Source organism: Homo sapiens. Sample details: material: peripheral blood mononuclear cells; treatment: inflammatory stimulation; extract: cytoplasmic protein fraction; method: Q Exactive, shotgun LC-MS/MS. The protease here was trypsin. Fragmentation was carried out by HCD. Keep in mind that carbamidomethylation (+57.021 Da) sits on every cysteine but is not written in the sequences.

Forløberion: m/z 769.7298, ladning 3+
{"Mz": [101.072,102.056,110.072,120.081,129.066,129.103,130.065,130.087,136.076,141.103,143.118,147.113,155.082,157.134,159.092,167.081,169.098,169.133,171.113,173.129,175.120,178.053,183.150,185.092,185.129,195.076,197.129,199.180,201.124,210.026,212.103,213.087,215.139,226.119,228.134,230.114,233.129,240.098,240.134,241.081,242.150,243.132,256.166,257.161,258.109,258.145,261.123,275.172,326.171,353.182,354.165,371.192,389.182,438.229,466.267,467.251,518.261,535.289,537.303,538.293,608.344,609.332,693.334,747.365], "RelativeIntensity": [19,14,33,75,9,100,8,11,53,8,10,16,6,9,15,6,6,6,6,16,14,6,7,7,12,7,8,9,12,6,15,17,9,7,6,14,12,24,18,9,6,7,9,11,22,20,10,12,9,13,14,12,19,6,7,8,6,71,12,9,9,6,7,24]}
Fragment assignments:
101.072 → a1
102.056 → imm(E)
120.081 → imm(F)
129.103 → y1-18
130.087 → y1-17
136.076 → imm(Y)
147.113 → y1
157.134 → internal LA-28
185.092 → internal PD-28
185.129 → internal LA
213.087 → internal PD
230.114 → a2
233.129 → internal PY-28
240.098 → b2-18
241.081 → b2-17
256.166 → internal LAA
257.161 → y2-18
258.109 → b2
258.145 → y2-17
261.123 → internal PY
275.172 → y2
326.171 → internal LPD
353.182 → b3-18
354.165 → b3-17
371.192 → b3
389.182 → internal PYQ
466.267 → b4-18
467.251 → b4-17
518.261 → y4-17
535.289 → y4
537.303 → b5-18
538.293 → b5-17
608.344 → b6-18
747.365 → y6
Candidate: QEILAALEKGCSFLPDPYQK
Confidence in the match: probable
Runners-up: none
PTMs: only the fixed ones
Precursor mass error: +2.6 ppm
Intensity explained: 71%
Protein: Prosaposin (PSAP, P07602)
Residues: 430-449
Taxon: Homo sapiens